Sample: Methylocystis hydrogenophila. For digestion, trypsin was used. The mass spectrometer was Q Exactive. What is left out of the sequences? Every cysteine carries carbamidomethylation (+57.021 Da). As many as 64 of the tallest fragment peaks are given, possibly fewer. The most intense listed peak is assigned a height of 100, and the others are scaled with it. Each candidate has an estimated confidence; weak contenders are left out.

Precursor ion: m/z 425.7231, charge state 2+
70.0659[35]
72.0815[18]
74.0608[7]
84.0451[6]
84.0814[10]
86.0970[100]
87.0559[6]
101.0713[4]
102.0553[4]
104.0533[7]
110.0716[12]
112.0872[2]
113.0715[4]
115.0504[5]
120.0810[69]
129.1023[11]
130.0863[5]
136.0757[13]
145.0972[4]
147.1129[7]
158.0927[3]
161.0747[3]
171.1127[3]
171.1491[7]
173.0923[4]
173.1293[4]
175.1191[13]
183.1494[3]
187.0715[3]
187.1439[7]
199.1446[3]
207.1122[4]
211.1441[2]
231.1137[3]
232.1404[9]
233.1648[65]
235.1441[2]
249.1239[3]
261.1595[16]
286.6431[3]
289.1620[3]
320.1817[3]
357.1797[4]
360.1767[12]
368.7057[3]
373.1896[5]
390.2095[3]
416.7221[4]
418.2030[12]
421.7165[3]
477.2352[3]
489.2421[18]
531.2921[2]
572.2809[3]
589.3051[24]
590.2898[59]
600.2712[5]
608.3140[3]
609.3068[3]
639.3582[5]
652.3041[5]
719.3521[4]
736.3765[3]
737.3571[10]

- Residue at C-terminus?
  R, arginine.

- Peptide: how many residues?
  It contains 8 residues.

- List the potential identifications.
  IFTAGEGR, firm

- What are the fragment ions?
  74.0608 -> imm. T | 84.0451 -> imm. E-H2O | 86.0970 -> imm. L/I | 102.0553 -> imm. E | 112.0872 -> imm. R-NH3 | 120.0810 -> imm. F | 145.0972 -> TA-CO internal | 158.0927 -> y1-NH3 | 173.0923 -> TA internal | 175.1191 -> y1 | 187.0715 -> GE internal | 231.1137 -> FT-H2O internal | 232.1404 -> y2 | 233.1648 -> a2 | 249.1239 -> FT internal | 261.1595 -> b2 | 286.6431 -> y6-H2O 2+ | 360.1767 -> y7-H2O 2+ | 416.7221 -> p-H2O 2+ | 418.2030 -> y4 | 489.2421 -> y5 | 572.2809 -> y6-H2O | 590.2898 -> y6 | 719.3521 -> y7-H2O | 737.3571 -> y7

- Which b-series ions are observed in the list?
  b2.

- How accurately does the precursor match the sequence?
  Theory gives m/z 425.7245; the error is then -3.3 ppm.

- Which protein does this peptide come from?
  tRNA N6-adenosine threonylcarbamoyltransferase (tsaD, A0A3G8M369, Methylocystis rosea), residues 262 to 269.

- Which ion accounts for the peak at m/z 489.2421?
  mz=489.2421; ion=y5; description=the last 5 residues (AGEGR), charge 1+